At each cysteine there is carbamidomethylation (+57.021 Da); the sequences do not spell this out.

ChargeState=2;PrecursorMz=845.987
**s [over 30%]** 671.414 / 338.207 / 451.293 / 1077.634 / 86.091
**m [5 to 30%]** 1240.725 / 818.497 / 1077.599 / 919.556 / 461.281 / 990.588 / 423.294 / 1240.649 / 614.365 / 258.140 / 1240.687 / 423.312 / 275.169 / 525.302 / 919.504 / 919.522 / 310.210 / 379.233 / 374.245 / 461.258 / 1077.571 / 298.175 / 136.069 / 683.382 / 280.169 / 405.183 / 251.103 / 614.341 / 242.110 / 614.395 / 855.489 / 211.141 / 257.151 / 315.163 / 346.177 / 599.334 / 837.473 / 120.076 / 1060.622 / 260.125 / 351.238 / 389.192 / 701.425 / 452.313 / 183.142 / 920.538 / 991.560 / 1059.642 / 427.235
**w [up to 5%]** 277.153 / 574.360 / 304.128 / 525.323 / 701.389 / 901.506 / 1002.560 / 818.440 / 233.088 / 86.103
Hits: {"(pyro)-QILLYSATFPLSVQK": "secure, 99%"}
Mods: cyclisation to pyroglutamate on the N-terminus; Monoisotopic mass: 1689.9342 Da; Bond coverage: 10 of 14; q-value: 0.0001; From protein: Probable ATP-dependent RNA helicase DDX6 (DDX6, P26196); Residues: 272-286; Taxon: Homo sapiens; Measured neutral mass: 1689.959 Da
Ions assigned:
y6	671.414
b3	338.207
b4	451.293
y10	1077.599
y4	461.281
y11	1240.649
b5	614.365
y2-NH3	258.140
y2	275.169
int. PLSVQ	525.302
y8	919.522
a3	310.210
y3	374.245
int. PLS	298.175
b6-H2O	683.382
int. PLS-H2O	280.169
int. YS	251.103
int. TFP	346.177
prec-NH3++	837.473
int. SAT	260.125
y5	574.360
b6	701.389
y8-H2O	901.506

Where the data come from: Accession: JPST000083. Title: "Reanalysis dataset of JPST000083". The sample was obtained from Homo sapiens. Sample details: strain: 414C2 induced pluripotent stem cell line; material: cells. Peptides were produced with trypsin as the protease. Recorded on TripleTOF 5600.